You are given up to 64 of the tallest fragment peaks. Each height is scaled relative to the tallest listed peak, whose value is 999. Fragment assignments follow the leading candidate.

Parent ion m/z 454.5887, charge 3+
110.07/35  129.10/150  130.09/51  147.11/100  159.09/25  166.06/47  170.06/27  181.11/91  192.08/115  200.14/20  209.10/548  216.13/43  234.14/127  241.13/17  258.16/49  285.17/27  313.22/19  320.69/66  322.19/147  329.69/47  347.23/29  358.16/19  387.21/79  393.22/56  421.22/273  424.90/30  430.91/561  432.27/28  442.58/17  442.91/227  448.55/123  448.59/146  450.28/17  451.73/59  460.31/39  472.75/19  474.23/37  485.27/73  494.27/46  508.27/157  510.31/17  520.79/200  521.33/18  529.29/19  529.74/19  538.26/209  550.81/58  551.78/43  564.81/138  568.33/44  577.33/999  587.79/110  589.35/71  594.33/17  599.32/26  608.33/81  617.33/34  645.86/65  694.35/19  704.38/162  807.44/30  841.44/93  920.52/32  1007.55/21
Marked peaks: y1 +K = 147.11 | y2 +S = 234.14 | y3 +I = 347.23 | y4 +L = 460.31 | y5 +E = 589.35 | y6 +D = 704.38 | y7 +H = 841.44 | y7^2 = 421.22 | y8^2 +K = 485.27 | y9^2 +A = 520.79 | y10^2 +L = 577.33 | y11^2 +H = 645.86 | y11^3 = 430.91 | b2 +AH = 209.10 | b3 +L = 322.19 | b4 +A = 393.22 | b6^2 +KH = 329.69 | b7^2 +D = 387.21 | b8^2 +E = 451.73 | b9^2 +L = 508.27 | b10^2 +I = 564.81 | b11^2 +S = 608.33 | y1-H2O = 129.10 | y1-NH3 = 130.09 | y2-H2O = 216.13 | y10-H2O^2 = 568.33 | b6-H2O^2 = 320.69 | b11-H2O^2 = 599.32 | a2 = 181.11 | precursor-H2O^3 = 448.59 | int(AK) = 200.14 | int(LAK) = 313.22 | int(DEL) = 358.16 | int(HLAK) = 450.28 | Imm-H = 110.07
Proposed peptides:
1) AHLAKHDELISK (prob. 99%)
Modified residues: none | Molecular formula: C60H100N18O18 | Theoretical neutral mass: 1360.7463 Da | Explained intensity: 77% | Cleavages seen: 11 of 11

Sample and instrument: Recorded for this sample: run type: standard. Fragmented by HCD. Source: synthetic peptides.